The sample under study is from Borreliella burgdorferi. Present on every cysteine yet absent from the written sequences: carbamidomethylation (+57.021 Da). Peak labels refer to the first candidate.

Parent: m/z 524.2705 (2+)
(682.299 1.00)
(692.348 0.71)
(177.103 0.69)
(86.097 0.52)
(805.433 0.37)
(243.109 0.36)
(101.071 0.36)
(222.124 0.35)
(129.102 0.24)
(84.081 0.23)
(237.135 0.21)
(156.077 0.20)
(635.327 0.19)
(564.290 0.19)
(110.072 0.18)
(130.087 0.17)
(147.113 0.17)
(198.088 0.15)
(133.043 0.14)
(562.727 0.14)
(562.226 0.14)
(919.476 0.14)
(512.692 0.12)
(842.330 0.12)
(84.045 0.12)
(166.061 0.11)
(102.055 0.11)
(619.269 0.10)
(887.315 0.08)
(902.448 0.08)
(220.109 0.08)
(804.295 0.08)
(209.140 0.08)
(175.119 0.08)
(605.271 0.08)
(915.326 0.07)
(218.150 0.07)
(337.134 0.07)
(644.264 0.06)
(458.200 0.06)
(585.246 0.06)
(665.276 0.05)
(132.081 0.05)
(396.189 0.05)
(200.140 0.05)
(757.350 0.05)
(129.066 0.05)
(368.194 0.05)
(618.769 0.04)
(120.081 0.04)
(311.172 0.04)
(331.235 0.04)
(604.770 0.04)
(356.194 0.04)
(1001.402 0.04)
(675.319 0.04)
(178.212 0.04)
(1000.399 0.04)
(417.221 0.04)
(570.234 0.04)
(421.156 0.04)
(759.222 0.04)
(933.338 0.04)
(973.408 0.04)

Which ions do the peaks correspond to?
{"147.113": "y1", "692.348": "y6", "805.433": "y7", "919.476": "y8", "243.109": "b2", "356.194": "b3", "129.102": "y1-H2O", "130.087": "y1-NH3", "675.319": "y6-NH3", "902.448": "y8-NH3", "101.071": "a1", "84.045": "immonium Q-NH3", "84.081": "immonium K-NH3", "86.097": "immonium L/I"}

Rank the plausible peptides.
QNLN(+0.98)LTTDK (prob. 0.99)

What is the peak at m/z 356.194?
m/z 356.194: b3, the first 3 residues (QNL), charge 1+.

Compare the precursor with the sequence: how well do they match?
Calc. m/z 524.2695, error +1.9 ppm.

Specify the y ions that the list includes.
y1, y6, y7 and y8.